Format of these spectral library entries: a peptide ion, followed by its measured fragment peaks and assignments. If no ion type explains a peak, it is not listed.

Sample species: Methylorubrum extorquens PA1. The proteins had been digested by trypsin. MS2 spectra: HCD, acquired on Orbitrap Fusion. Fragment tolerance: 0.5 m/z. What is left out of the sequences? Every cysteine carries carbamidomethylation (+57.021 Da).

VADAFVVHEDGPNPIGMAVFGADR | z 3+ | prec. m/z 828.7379
923.54, 100.0% "y9+"
924.45, 56.7% "y9+ M+1"
565.33, 47.8% "y5+"
676.19, 41.0% "b13++"
418.18, 40.5% "y4+"
735.40, 35.5% "y7+"
823.40, 34.8% "y16++"
664.43, 33.3% "y6+"
175.20, 23.6% "y1+"
567.49, 19.3% "y11++"
1351.74, 16.6% "b13+"
1036.60, 15.4% "y10+"
286.11, 15.1% "b3+"
143.12, 14.9% "a2+"
171.22, 14.4% "b2+"
504.26, 14.3% "b5+"
566.31, 14.2% "y5+ M+1"
866.35, 14.0% "y8+ or b17-H2O++"
801.14, 12.3% "b16-H2O++"
419.00, 12.1% "y4+ M+1"
268.21, 11.2% "b3-H2O+"
665.33, 9.7% "y6+ M+1"
1352.61, 9.7% "b13+ M+1"
Assignment confidence: near certain

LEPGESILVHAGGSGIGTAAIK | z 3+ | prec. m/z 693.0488
612.79, 100.0% "y20+++"
918.38, 21.8% "y20++"
215.13, 16.0% "a2+"
570.49, 11.9% "y13++"
869.83, 10.2% "y19++"
243.11, 10.0% "b2+"
931.62, 8.5% "y11+"
676.26, 8.3% "y15++"
129.11, 6.1% "y1-H2O+"
560.27, 5.2% "y6+"
932.79, 5.0% "y11+ M+1"
1139.58, 4.9% "y13+"
1140.57, 4.1% "y13+ M+1"
776.57, 4.0% "y17++"
147.17, 3.5% "y1+"
733.05, 3.3% "y16++"
Assignment confidence: near certain

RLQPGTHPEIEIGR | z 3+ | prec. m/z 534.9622
407.35, 100.0% "y7++"
813.50, 66.1% "y7+"
790.54, 48.0% "b7+"
587.36, 40.7% "y5+"
653.45, 35.7% "b6+"
814.47, 27.7% "y7+ M+1"
529.17, 23.6% "precursor-H2O+++"
716.54, 22.8% "y6+"
110.21, 20.9% "imm. H"
398.26, 20.7% "b3+"
654.40, 14.6% "b6+ M+1"
474.40, 13.5% "y4+"
629.95, 12.6% "b11++"
686.59, 12.2% "b12++"
345.15, 11.0% "y3+"
588.40, 10.5% "y5+ M+1"
395.90, 10.1% "b7++"
791.50, 10.1% "b7+ M+1"
552.27, 9.5% "b5+"
157.20, 8.2% "y1-H2O+"
475.81, 7.6% "y8++"
129.23, 7.1% "a1+"
175.04, 6.7% "y1+"
Assignment confidence: near certain